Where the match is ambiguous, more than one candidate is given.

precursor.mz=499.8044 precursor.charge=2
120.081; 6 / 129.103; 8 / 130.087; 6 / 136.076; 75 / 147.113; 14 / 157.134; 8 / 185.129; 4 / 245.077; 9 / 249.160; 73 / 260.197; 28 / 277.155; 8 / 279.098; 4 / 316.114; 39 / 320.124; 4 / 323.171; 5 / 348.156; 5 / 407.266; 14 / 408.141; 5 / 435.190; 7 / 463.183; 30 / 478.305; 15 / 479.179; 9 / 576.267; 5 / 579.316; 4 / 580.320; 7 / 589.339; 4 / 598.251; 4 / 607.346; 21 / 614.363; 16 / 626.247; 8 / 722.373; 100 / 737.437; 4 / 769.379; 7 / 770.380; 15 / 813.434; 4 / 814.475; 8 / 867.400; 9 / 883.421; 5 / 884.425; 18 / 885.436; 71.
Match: ALSLPLAASR (weak, 60%); none of these (weak, 40%)
Observed mass: 997.594 Da
Assigned peaks:
120.081; 6 ? / 129.103; 8 ? / 130.087; 6 ? / 136.076; 75 ? / 147.113; 14 ? / 157.134; 8 a2 / 185.129; 4 b2 / 245.077; 9 ? / 249.160; 73 ? / 260.197; 28 ? / 277.155; 8 ? / 279.098; 4 ? / 316.114; 39 ? / 320.124; 4 ? / 323.171; 5 ? / 348.156; 5 ? / 407.266; 14 ? / 408.141; 5 ? / 435.190; 7 ? / 463.183; 30 ? / 478.305; 15 ? / 479.179; 9 ? / 576.267; 5 ? / 579.316; 4 ? / 580.320; 7 ? / 589.339; 4 ? / 598.251; 4 ? / 607.346; 21 ? / 614.363; 16 y6 / 626.247; 8 ? / 722.373; 100 ? / 737.437; 4 ? / 769.379; 7 ? / 770.380; 15 ? / 813.434; 4 ? / 814.475; 8 y8 / 867.400; 9 ? / 883.421; 5 ? / 884.425; 18 ? / 885.436; 71 ?.
Likely also present: LYDEAFIK (2+), giving y1 = 147.113, y2 = 260.197, b2 = 277.155, y3 = 407.266, y4 = 478.305, y5 = 607.346, y6 = 722.373, y7 = 885.436

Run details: The biological material was derived from Moorella thermoacetica ATCC 39073. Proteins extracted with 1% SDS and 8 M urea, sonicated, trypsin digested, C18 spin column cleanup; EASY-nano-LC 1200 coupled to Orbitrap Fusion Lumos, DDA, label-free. Peptides were produced with trypsin as the protease. The mass spectrometer used was Orbitrap Fusion Lumos, with HCD as the fragmentation method.